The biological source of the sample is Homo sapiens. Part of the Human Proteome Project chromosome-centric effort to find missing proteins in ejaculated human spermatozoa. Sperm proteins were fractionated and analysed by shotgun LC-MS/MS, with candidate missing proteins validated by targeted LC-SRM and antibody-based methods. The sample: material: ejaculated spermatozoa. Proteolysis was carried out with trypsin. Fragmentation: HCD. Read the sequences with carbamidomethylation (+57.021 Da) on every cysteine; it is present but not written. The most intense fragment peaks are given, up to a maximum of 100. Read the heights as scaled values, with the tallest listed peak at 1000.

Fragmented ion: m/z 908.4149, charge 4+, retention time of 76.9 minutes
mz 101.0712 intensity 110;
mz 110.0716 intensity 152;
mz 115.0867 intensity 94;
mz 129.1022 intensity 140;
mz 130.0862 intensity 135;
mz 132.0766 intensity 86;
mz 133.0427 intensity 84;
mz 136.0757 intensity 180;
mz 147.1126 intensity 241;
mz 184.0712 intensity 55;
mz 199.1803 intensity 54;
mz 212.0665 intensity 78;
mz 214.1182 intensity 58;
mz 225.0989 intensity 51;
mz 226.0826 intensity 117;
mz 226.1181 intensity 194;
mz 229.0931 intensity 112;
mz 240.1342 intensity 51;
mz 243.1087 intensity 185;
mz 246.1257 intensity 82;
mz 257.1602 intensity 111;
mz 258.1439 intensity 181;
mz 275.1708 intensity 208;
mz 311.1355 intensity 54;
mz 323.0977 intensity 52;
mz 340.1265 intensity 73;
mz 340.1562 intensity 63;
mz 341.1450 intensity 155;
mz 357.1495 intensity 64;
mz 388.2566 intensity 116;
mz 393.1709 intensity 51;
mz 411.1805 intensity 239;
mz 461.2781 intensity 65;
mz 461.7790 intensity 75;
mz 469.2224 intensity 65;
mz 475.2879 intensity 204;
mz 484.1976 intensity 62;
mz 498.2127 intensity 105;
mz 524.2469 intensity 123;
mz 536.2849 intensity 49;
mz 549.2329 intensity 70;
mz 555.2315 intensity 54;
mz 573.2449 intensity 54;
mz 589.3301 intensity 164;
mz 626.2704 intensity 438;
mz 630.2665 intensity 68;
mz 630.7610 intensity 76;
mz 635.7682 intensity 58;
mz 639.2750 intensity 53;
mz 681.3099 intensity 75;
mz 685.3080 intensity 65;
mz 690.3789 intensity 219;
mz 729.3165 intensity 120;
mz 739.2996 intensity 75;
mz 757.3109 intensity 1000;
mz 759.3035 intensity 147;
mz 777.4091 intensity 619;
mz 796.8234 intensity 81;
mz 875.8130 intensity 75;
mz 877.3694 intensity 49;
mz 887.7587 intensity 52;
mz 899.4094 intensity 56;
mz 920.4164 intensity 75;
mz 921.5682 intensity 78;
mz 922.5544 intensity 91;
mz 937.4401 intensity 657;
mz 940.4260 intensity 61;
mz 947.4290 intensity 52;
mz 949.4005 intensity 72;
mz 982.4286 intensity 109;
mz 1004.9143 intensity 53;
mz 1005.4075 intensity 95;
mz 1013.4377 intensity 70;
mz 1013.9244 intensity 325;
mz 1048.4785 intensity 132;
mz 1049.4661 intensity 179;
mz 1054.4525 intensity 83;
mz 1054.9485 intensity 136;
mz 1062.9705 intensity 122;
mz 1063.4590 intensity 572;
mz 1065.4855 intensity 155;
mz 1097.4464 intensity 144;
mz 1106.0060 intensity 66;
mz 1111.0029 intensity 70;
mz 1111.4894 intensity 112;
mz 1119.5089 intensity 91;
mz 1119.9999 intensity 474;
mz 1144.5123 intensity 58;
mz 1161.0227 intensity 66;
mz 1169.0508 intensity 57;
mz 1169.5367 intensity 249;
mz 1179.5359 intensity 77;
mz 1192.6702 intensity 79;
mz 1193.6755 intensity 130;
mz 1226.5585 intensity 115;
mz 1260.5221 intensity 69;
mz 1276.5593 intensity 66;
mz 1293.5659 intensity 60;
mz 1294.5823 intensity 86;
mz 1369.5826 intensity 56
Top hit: CIHSGAMPQN[Deamidated]YQDSLGHEVIVNNQCSTNSLQK
Estimated probability: 0.85
Competing matches: CIHSGAMPQ[Deamidated]NYQDSLGHEVIVNNQCSTNSLQK [0.10]
Modified residues: deamidation on N10 | Chemical formula: C149H236N46O54S3 | Monoisotopic mass: 3629.6297 Da | Explained intensity: 77% | Cleavages seen: 23 of 31 | Protein: A-kinase anchor protein 4 (AKAP4, Q5JQC9) | Residues: 741-772 | Species: Homo sapiens | Order not fixed by the main ion series: C1-H3, P8-Q9, Q12-H17
Ion assignments under the best match: 757.31 = b(7); 937.44 = y(8); 777.41 = y(7); 1063.46 = b(19)++; 1120.00 = b(20)++; 626.27 = b(6); 1013.92 = b(18)++; 1169.54 = b(21)++; 147.11 = y(1); 411.18 = b(3); 690.38 = y(6); 275.17 = y(2); 475.29 = y(4); 226.12 = internal PQ; 243.11 = internal NQ; 258.14 = y(2)-NH3; 136.08 = Y immonium; 589.33 = y(5); 1065.49 = y(9); 341.15 = internal PQN[Deamidated]; 110.07 = H immonium; 1097.45 = b(10); 129.10 = y(1)-H2O; 1054.95 = b(19)-NH3++; 130.09 = y(1)-NH3; 1048.48 = y(9)-NH3; 524.25 = y(9)-H2O++; 729.32 = a(7); 388.26 = y(3); 1226.56 = b(22)++; 1111.49 = b(20)-NH3++; 229.09 = internal NN; 257.16 = y(2)-H2O; 101.07 = Q immonium; 982.43 = b(9); 498.21 = b(4); 1005.41 = b(18)-NH3++; 1119.51 = b(30)+++; 133.04 = a(1); 1054.45 = b(19)-H2O++; 246.13 = a(2); 1179.54 = y(10); 630.76 = b(11)++; 739.30 = b(7)-H2O; 920.42 = y(8)-NH3; 949.40 = b(17)++; 1111.00 = b(20)-H2O++; 549.23 = b(10)++; 1260.52 = b(11); 1161.02 = b(21)-NH3++; 1276.56 = y(11)-NH3; 469.22 = y(8)++; 357.15 = internal NNQ; 214.12 = internal VN; 555.23 = b(5); 1004.91 = b(18)-H2O++; 393.17 = b(3)-H2O; 225.10 = internal HS